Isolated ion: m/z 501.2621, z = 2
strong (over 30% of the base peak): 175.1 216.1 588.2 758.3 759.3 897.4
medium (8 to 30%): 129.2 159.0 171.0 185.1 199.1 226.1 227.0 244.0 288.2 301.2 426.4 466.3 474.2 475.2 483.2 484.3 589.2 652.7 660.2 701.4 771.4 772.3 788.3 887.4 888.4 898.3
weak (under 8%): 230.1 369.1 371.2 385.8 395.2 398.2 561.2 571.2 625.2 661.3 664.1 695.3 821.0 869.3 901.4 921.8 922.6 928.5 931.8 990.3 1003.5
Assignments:
y1 +R: 175.1
y2 +L: 288.2
y3 +W: 474.2
y4 +N: 588.2
y5 +L: 701.4
y6 +G: 758.3
y7 +E: 887.4
b2 +NE: 244.0
b3 +G: 301.2
y4-NH3: 571.2
y7-H2O: 869.3
b2-H2O: 226.1
a2: 216.1
imm(W): 159.0
y3 iso1: 475.2
y6 iso1: 759.3
Best match: NEGLNWLR, confident, 99%
Mods: none | Elemental formula: C44H68N14O13 | Precursor error: +0.6 ppm | Bonds covered: 7 of 7 | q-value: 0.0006 | Measured neutral mass: 1000.510 Da | Order taken from the database: none

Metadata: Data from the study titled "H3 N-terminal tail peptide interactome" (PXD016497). Sample source (organism): Xenopus laevis. Sample details: material: egg extract; extract: biotinylated H3.3 N-terminal tail peptide pull-down, streptavidin beads. The sample was digested using trypsin. Setup: Orbitrap Fusion, HCD. Fragment m/z values are accurate only to about 0.5.